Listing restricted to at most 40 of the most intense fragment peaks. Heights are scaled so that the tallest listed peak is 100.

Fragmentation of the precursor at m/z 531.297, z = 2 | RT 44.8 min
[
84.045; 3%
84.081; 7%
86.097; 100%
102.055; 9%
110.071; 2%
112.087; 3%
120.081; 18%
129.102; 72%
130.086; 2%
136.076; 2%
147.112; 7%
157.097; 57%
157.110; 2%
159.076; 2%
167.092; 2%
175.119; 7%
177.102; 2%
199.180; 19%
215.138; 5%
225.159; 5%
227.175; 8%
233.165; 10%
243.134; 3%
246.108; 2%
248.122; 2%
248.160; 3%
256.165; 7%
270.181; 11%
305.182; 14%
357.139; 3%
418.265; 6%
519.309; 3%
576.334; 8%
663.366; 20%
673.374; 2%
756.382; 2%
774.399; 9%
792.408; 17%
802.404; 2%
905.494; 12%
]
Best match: [+43.0058]-LLESGTLGTK, confident, 99%
Formula: C45H80N12O17
Monoisotopic mass: 1060.5764 Da
Share of listed intensity explained: 79%
Cleavages seen: 9 of 9
From protein: Ubiquitin-like modifier-activating enzyme 1 (UBA1, P22314)
Organism: Homo sapiens
Neutral mass: 1060.579 Da
Order not shown by the fragments: none
Ion assignments:
86.10	Imm-L/I
129.10	a1
157.10	b1
663.37	y7
792.41	y8
305.18	y3
905.49	y9
270.18	b2
102.06	Imm-E
774.40	y8-H2O
576.33	y6
84.08	Imm-K-NH3
147.11	y1
418.27	y4
215.14	internal TL
248.16	y2
243.13	internal LE
84.05	Imm-E-H2O
519.31	y5
130.09	y1-NH3
246.11	internal SGT
159.08	internal GT

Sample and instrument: The sample was sourced from Homo sapiens. Conditions of this sample: material: lung tissue; clinical group: adjacent non-tumor lung; method: label-free LC-MS/MS, Q Exactive, basic reversed-phase fractionation; fraction: bRPLC fraction 03. The spectra were recorded with HCD fragmentation.